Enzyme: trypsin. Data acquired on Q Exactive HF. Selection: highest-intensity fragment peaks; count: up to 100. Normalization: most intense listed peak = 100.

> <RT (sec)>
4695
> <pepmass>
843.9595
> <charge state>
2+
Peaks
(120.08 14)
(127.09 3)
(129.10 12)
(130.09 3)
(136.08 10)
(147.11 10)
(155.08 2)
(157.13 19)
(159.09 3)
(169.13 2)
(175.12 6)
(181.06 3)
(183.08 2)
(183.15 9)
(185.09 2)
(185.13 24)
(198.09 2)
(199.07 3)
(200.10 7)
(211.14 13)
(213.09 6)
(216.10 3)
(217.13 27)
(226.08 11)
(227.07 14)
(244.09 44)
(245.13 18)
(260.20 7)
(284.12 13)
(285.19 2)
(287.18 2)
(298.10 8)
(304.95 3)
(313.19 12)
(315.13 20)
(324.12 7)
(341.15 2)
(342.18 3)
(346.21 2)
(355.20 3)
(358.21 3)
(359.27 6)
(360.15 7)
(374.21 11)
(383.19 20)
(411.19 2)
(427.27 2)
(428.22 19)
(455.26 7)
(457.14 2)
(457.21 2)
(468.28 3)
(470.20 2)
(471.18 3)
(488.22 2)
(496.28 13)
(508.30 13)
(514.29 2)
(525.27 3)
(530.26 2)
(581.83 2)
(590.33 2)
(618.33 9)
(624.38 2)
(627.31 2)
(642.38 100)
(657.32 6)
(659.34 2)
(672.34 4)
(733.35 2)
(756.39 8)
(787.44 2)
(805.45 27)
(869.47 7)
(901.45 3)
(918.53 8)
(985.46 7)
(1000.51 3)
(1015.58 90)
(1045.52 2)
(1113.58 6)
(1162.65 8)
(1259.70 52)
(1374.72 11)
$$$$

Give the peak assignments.
y1: 147.11
y2: 260.20
y3: 359.27
y6: 642.38
y7: 805.45
y8: 918.53
y9: 1015.58
y9^2+: 508.30
y10: 1162.65
y10^2+: 581.83
y11: 1259.70
y12: 1374.72
b2: 185.13
b3: 313.19
b4: 428.22
b5: 525.27
b6: 672.34
y1-H2O: 129.10
y1-NH3: 130.09
y7-H2O: 787.44
b4-NH3: 411.19
a2: 157.13
a3: 285.19
int(PG-CO): 127.09
int(PG): 155.08
int(PL-CO): 183.15
int(DP-CO): 185.09
int(AQ): 200.10
int(PL): 211.14
int(DP): 213.09
int(QD-CO): 216.10
int(PF-CO): 217.13
int(QD): 244.09
int(PF): 245.13
int(PGE): 284.12
int(AQD): 315.13
int(QDP): 341.15
int(PFP): 342.18
int(FPL): 358.21
int(DPF): 360.15
int(PLY): 374.21
int(PGEV): 383.19
int(PFPL): 455.26
int(DPFP): 457.21
int(QDPF): 488.22
int(PGEVL): 496.28
int(PFPLY): 618.33
int(PLYPGE): 657.32
imm. F: 120.08
imm. Y: 136.08

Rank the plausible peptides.
LAQDPFPLYPGEVLK (prob. 99%)

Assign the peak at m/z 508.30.
That peak, m/z 508.30, is y9^2+: the last 9 residues (PLYPGEVLK), charge 2+.

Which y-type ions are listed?
y1, y2, y3, y6, y7, y8, y9, y10, y11 and y12.

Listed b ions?
b2, b3, b4, b5 and b6.